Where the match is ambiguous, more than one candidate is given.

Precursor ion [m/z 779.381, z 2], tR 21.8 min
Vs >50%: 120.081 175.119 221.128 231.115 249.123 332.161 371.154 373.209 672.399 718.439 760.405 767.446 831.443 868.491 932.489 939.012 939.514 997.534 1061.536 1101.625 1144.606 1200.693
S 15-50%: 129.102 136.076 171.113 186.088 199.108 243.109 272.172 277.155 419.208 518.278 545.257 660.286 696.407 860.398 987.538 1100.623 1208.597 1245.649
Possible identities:
- FTTFETAELVM(ox)PR (0.90)
Calculated monoisotopic mass: 1556.7545 Da
Source protein: Transcriptional repressor NrdR (nrdR, Q9KPU0)
Position in protein: 38-50
Residues the ladder does not order: F1-T2, E8-L9
Explained peaks:
y8 932.489
y8-CH4SO 868.491
a2 221.128
imm F 120.081
b3-H2O 332.161
y9-CH4SO 997.534
y9 1061.536
b2 249.123
y7 831.443
y7-CH4SO 767.446
y10-CH4SO 1144.606
b2-H2O 231.115
y6 760.405
y1 175.119
y6-CH4SO 696.407
y2 272.172
y3 419.208
y4 518.278
y10 1208.597
y11-CH4SO 1245.649

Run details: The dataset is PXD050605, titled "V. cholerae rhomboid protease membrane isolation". The sample was obtained from Vibrio cholerae O1 biovar El Tor str. N16961. Sample details: strain: N16961; material: membrane fraction; fraction: gel band 10. The digest was prepared with trypsin. Spectra were acquired on Orbitrap Fusion Lumos.